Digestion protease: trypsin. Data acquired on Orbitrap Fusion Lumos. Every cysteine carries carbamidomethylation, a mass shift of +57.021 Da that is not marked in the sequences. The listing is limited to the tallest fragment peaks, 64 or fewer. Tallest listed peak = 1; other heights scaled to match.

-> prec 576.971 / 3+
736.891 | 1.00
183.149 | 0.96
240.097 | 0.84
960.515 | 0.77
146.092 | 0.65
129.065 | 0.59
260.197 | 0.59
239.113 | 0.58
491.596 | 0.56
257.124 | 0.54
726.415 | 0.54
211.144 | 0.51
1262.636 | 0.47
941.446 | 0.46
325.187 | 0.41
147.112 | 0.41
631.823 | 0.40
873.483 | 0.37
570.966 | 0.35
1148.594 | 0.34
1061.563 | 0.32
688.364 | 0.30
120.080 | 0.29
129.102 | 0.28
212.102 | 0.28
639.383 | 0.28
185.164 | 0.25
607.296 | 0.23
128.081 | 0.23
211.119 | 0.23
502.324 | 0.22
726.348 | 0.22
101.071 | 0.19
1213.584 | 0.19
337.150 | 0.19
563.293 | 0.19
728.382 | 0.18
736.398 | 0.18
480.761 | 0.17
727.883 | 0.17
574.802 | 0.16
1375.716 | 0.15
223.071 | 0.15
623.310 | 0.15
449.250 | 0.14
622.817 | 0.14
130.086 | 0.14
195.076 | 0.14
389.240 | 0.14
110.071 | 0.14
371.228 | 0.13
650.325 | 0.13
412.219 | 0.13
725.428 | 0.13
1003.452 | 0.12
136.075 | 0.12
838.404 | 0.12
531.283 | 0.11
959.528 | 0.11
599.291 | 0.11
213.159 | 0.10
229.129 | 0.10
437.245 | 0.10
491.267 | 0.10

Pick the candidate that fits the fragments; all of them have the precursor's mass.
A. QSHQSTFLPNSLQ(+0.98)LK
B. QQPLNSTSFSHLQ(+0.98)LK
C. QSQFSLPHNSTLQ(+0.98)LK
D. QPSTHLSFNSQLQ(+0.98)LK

B, peptide QQPLNSTSFSHLQ(+0.98)LK. Matched b and y ions: 4 for A, 20 for B, 4 for C and 4 for D.

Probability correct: 99%
Fragment annotation: 101.071 a1, 110.071 imm(H), 120.080 imm(F), 129.102 y1-H2O, 130.086 y1-NH3, 147.112 y1, 183.149 int. PL-CO, 211.144 int. PL, 229.129 a2, 239.113 b2-H2O, 240.097 b2-NH3, 257.124 b2, 260.197 y2, 325.187 int. PLN, 337.150 b3-NH3, 371.228 y3-H2O, 389.240 y3, 412.219 int. PLNS, 437.245 y7^2, 449.250 b4-H2O, 480.761 y8^2, 491.596 y13^3, 502.324 y4, 531.283 y9^2, 563.293 b5-H2O, 570.966 prec-H2O^3, 574.802 y10^2, 622.817 y11-H2O^2, 623.310 y11-NH3^2, 631.823 y11^2, 639.383 y5, 650.325 b6-H2O, 688.364 y12^2, 726.348 b13-H2O^2, 726.415 y6, 727.883 y13-H2O^2, 728.382 y13-NH3^2, 736.891 y13^2, 838.404 b8-H2O, 873.483 y7, 960.515 y8, 1061.563 y9, 1148.594 y10, 1262.636 y11, 1375.716 y12